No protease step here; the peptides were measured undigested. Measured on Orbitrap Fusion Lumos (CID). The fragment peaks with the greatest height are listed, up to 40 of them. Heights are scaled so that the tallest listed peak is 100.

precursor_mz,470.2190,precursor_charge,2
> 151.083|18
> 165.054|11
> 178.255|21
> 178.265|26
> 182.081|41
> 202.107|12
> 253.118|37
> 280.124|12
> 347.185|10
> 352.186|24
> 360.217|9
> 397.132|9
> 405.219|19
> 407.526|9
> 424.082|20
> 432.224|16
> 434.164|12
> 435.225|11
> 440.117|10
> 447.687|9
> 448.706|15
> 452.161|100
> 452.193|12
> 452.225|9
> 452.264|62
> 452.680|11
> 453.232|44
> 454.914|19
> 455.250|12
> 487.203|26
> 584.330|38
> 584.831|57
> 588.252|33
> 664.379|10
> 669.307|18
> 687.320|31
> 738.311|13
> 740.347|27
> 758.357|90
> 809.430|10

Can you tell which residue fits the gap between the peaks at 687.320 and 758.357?
The step is 71.037; alanine (A) has residue mass 71.037 and matches it.

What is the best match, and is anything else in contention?
DEELTVAY
Match probability: 99%

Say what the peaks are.
| m/z | ion |
|---|---|
| 182.081 | y1 |
| 253.118 | y2 |
| 352.186 | y3 |
| 453.232 | y4 |
| 487.203 | b4 |
| 588.252 | b5 |
| 687.320 | b6 |
| 758.357 | b7 |
| 435.225 | y4-H2O |
| 669.307 | b6-H2O |
| 740.347 | b7-H2O |

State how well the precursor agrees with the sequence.
The deviation from the calculated m/z of 470.2189 is +0.2 ppm.

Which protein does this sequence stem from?
Histone-lysine N-methyltransferase SETD7 (SETD7, Q8WTS6), residues 328 to 335.

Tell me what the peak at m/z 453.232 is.
The signal at m/z 453.232 corresponds to y4, namely the last 4 residues (TVAY), charge 1+.